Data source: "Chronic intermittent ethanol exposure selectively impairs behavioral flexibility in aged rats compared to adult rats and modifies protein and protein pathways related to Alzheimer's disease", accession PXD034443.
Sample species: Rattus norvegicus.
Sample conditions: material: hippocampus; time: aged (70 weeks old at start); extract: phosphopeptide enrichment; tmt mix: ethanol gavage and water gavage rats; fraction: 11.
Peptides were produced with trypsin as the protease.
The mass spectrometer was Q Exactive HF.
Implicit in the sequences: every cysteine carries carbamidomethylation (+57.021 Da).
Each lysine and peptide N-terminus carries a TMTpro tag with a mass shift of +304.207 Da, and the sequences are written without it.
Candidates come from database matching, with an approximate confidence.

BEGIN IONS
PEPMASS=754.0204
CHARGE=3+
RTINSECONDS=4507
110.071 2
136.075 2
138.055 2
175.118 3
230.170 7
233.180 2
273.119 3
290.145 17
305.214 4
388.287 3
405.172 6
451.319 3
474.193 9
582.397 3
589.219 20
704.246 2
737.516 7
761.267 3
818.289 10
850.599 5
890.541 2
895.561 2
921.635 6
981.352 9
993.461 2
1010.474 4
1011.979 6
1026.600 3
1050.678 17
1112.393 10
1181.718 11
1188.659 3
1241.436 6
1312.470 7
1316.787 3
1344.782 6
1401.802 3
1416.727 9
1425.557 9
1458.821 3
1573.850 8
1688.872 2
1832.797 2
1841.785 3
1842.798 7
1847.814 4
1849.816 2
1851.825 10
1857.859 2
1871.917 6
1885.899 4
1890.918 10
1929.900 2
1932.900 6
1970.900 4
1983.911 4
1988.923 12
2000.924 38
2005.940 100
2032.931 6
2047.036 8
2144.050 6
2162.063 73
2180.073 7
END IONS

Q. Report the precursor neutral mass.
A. 2259.039 Da, i.e. (m/z − 1.00728) × 3.

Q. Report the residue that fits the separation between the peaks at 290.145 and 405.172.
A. Measured gap 115.027 versus residue mass 115.027: a match to aspartate (D).

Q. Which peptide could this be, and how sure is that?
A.
1. KLAEMYGGDDS(+79.97)DRD (confidence 99%)

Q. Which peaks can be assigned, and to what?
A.
136.08 → immonium Y
273.12 → y2-NH3
290.15 → y2
305.21 → tag ion
405.17 → y3
474.19 → y4-H3PO4
589.22 → y5-H3PO4
704.25 → y6-H3PO4
737.52 → b1
761.27 → y7-H3PO4
818.29 → y8-H3PO4
850.60 → b2
921.64 → b3
981.35 → y9-H3PO4
1050.68 → b4
1112.39 → y10-H3PO4
1181.72 → b5
1241.44 → y11-H3PO4
1312.47 → y12-H3PO4
1316.79 → a6
1344.78 → b6
1401.80 → b7
1425.56 → y13-H3PO4
1458.82 → b8
1573.85 → b9
1688.87 → b10
1970.90 → b12

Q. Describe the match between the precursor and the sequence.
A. Using the theoretical m/z of 754.0198, one obtains an error of +0.8 ppm.

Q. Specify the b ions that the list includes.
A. b1, b2, b3, b4, b5, b6, b7, b8, b9, b10 and b12.

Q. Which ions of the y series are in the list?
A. y2 and y3.